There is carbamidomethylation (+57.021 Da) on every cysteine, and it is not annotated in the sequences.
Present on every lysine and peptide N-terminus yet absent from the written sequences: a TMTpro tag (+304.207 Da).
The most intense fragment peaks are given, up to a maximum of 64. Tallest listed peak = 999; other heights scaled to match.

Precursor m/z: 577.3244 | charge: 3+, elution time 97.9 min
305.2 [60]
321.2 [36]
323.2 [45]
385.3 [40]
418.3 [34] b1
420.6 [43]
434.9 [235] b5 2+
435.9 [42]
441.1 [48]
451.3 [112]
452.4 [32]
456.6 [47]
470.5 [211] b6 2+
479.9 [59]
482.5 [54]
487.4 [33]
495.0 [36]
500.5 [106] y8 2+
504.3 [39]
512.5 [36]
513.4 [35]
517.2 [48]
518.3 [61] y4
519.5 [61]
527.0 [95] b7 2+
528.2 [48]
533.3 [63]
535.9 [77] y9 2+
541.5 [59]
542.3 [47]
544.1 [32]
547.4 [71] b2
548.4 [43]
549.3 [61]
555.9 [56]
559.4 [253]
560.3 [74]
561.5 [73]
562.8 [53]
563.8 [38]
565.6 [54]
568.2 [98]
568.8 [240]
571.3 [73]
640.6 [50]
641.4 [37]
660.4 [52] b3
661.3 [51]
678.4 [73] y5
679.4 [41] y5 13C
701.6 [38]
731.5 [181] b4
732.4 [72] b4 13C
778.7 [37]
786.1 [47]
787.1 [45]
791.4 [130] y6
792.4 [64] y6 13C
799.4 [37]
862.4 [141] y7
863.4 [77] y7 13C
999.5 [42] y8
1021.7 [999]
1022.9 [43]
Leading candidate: IEIAHALCLTER, 0.99
Chemical formula: C69[13C]7H129N19[15N]2O22S
Calculated mass: 1728.9517 Da
Intensity explained: 33%
Cleavages seen: 8 of 11

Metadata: Source species: Homo sapiens. The protease here was trypsin. These are CID spectra acquired on Q Exactive HF. Fragment tolerance: 0.5 m/z.